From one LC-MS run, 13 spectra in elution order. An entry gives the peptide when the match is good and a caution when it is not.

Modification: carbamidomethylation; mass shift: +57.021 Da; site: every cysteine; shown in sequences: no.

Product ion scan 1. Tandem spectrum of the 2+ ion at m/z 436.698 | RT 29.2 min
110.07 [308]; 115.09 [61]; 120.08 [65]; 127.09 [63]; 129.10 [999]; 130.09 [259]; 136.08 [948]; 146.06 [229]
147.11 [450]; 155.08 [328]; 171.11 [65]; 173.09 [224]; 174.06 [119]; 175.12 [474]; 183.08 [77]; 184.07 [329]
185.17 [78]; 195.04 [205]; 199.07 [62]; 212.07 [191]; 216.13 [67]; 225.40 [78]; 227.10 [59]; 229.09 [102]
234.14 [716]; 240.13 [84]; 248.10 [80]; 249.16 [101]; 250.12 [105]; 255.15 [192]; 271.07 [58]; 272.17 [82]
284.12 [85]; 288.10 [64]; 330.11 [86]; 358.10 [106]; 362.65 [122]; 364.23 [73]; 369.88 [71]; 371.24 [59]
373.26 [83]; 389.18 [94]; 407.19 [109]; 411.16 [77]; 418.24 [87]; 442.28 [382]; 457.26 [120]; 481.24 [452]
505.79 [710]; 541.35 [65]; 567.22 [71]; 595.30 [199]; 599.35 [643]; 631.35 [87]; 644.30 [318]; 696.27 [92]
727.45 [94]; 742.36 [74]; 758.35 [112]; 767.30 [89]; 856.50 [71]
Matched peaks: no ion series assigned
Leading candidate: no confident match

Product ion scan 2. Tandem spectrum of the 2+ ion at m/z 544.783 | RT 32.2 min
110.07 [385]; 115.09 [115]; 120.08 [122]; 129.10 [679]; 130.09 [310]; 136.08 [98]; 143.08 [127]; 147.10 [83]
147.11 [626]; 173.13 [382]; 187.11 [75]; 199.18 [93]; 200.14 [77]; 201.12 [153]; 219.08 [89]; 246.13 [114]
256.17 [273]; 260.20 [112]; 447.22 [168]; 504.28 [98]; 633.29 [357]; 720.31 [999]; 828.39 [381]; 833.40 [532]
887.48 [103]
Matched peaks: no ion series assigned
Leading candidate: none found

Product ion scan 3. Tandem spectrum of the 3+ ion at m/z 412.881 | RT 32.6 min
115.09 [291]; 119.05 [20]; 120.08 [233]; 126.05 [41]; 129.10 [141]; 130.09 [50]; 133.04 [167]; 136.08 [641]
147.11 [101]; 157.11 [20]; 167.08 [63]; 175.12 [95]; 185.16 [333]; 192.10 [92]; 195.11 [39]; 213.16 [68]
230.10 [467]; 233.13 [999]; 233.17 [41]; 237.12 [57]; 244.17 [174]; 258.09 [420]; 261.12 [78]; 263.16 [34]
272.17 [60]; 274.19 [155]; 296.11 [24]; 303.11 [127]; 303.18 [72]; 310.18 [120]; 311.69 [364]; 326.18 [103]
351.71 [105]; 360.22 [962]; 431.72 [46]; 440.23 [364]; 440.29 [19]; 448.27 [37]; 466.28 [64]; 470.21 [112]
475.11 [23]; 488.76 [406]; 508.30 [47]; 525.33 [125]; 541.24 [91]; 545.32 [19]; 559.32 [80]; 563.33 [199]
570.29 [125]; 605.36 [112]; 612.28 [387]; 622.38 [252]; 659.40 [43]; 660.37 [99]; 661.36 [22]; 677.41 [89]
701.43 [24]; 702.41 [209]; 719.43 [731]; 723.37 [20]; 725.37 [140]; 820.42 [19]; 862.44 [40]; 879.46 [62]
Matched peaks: no ion series assigned
Leading candidate: unknown

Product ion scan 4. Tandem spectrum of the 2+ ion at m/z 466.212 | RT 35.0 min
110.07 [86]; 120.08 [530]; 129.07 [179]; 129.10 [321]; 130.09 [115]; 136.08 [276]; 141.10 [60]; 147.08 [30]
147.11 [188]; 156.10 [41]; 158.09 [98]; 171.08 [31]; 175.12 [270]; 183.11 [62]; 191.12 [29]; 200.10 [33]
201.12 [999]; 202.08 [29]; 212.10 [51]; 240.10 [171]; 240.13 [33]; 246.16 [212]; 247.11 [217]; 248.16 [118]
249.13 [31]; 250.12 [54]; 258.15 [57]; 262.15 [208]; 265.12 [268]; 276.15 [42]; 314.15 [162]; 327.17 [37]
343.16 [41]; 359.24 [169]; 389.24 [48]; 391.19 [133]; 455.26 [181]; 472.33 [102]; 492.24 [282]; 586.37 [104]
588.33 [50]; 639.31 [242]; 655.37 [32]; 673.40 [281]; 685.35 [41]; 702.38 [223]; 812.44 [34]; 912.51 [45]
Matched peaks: no ion series assigned
Leading candidate: no peptide assigned

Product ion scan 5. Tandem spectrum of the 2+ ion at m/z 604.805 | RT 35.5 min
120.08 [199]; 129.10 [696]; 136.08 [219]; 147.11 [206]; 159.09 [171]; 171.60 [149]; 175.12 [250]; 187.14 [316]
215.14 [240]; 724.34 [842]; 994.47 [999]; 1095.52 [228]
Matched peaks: immonium F at 120.08, y1+ at 175.12, a2+ at 187.14, b2+ at 215.14, y6+ at 724.34, y10+ at 994.47, y11+ at 1095.52
Leading candidate: ITGGGVSNNSFR
Match confidence: probable
Other contenders: n/a
Intensity explained: 68%
Bond coverage: 4 of 11
Stretches of unproven order: G3-V6, S7-F11

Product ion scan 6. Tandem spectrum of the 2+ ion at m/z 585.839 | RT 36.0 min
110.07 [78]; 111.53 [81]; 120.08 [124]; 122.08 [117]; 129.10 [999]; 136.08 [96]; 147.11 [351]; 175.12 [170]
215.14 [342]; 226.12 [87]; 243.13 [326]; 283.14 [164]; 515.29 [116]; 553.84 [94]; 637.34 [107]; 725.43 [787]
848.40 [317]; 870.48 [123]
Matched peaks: no ion series assigned
Leading candidate: unassigned

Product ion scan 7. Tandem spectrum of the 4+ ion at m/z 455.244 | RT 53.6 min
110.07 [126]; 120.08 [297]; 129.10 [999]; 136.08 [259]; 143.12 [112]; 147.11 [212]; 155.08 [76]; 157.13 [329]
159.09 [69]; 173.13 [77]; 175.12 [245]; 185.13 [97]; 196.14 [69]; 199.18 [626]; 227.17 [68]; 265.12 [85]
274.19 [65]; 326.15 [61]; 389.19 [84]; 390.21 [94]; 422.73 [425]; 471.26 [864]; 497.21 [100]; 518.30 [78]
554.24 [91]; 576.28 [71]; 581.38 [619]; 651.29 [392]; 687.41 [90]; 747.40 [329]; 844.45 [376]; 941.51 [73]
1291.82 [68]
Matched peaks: no ion series assigned
Leading candidate: not identified

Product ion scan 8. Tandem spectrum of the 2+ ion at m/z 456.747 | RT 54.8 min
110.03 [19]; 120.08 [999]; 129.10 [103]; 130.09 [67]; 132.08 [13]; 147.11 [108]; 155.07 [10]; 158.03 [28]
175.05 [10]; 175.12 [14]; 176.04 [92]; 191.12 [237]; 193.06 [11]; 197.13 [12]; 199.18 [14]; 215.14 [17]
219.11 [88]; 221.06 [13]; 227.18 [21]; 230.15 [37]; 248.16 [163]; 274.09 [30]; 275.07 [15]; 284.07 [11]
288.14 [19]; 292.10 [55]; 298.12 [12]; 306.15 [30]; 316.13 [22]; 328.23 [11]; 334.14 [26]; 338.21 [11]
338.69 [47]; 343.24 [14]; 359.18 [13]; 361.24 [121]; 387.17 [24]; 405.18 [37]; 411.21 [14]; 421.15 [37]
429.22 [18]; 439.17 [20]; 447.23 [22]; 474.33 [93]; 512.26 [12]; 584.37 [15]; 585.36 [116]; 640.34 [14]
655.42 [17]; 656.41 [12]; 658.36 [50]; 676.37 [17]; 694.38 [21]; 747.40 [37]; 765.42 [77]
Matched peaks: immonium F at 120.08, y1-H2O+ at 129.10, y1-NH3+ at 130.09, y1+ at 147.11, a2+ at 191.12, b2+ at 219.11, int. TTM-H2O at 316.13, int. TTM at 334.14, y6-H2O++ at 338.69, int. TTMI at 447.23, y6-H2O+ at 676.37, y6+ at 694.38, y7-H2O+ at 747.40, y7+ at 765.42
Leading candidate: FATTTMIK
Match confidence: possible
Other contenders: n/a

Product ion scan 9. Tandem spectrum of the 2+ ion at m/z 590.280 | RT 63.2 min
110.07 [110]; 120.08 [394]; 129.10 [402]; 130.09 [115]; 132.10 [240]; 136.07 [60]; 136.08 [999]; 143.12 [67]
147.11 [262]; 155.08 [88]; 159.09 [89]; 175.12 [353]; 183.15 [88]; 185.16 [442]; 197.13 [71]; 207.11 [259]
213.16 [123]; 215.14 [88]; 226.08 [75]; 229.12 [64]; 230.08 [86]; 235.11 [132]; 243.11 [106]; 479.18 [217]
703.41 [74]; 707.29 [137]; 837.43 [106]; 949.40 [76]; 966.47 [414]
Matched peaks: no ion series assigned
Leading candidate: no reliable match

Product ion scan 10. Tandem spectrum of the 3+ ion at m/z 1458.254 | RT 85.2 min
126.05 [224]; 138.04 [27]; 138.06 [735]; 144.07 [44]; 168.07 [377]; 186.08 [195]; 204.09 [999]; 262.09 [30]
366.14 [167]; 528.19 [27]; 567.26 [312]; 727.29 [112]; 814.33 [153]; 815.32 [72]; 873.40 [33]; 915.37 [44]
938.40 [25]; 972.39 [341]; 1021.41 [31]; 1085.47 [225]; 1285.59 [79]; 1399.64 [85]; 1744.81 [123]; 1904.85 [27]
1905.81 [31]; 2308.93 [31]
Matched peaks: no ion series assigned
Leading candidate: unassigned

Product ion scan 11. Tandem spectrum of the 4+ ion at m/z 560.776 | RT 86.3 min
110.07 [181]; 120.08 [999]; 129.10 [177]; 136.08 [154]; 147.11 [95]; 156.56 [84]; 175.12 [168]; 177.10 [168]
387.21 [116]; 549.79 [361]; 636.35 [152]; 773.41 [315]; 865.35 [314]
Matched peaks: immonium H at 110.07, immonium F at 120.08, y1+ at 175.12, a2+ at 177.10, y6++ at 387.21, y9-NH3++ at 549.79, y5+ at 636.35, y6+ at 773.41, b7+ at 865.35
Leading candidate: GFMREDEFLQTLHFNSIR
Match confidence: possible
Other contenders: n/a

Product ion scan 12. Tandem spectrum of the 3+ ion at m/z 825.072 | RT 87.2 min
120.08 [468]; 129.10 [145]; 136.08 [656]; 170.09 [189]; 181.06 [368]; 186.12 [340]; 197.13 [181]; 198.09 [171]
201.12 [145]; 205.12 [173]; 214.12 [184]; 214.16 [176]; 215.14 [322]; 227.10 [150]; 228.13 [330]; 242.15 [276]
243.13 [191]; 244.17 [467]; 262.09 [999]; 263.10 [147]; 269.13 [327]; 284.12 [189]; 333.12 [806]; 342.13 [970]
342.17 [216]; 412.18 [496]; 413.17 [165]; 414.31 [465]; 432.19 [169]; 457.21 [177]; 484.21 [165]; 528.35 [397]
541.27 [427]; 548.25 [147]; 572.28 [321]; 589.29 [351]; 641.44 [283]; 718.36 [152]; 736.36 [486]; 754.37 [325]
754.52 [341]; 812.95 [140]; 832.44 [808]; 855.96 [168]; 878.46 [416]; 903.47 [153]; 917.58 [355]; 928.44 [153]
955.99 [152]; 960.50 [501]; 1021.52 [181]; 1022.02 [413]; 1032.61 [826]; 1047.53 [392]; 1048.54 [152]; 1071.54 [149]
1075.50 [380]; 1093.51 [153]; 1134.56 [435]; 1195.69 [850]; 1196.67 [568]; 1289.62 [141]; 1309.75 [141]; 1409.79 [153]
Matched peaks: no ion series assigned
Leading candidate: no reliable match

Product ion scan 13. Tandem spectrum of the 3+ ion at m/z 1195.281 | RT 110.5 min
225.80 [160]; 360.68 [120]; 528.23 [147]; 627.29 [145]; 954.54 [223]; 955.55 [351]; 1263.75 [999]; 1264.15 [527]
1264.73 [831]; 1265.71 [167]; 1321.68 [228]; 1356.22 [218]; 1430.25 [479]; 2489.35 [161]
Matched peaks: b6+ at 627.29, y9+ at 954.54, y12+ at 1263.75, y24++ at 1264.15, y26++ at 1356.22
Leading candidate: VPSVEDVFAIGDCAGFLEQTGKPVLPALAQVAER
Match confidence: possible
Other contenders: n/a

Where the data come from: Species: Solanum lycopersicum. Sample conditions: strain: Micro-Tom; material: stamens from 10 mm floral buds. Proteins were proteolysed with trypsin. Measured on Q Exactive.